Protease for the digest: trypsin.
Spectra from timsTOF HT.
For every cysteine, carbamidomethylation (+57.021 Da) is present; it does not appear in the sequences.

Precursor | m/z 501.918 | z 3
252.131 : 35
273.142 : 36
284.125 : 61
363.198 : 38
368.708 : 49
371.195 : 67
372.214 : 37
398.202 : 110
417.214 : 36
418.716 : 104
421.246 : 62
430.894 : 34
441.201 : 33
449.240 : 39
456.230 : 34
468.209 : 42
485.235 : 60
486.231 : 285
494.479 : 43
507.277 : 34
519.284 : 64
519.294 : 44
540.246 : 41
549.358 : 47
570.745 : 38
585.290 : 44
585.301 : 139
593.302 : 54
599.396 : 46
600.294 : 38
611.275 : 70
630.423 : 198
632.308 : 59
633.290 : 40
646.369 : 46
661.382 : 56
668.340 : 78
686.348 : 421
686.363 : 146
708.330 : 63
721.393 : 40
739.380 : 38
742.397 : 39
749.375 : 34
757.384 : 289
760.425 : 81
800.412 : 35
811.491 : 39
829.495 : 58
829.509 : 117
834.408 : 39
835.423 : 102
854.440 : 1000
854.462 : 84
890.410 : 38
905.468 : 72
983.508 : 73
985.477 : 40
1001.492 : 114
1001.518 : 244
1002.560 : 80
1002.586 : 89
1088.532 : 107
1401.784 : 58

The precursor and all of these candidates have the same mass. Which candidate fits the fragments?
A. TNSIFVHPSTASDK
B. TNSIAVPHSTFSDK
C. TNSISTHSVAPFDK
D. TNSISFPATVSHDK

It's D: TNSISFPATVSHDK.

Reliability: 99%
Assignments: b4-H2O 398.202, internal FPAT 417.214, y8-H2O++ 418.716, b5-H2O 485.235, y4 486.231, y5 585.301, internal PATVSH 593.302, b6-H2O 632.308, b6-NH3 633.290, y6-H2O 668.340, y6 686.348, y7-H2O 739.380, y7 757.384, y8 854.440, y9-H2O 983.508, y9 1001.492, y10 1088.532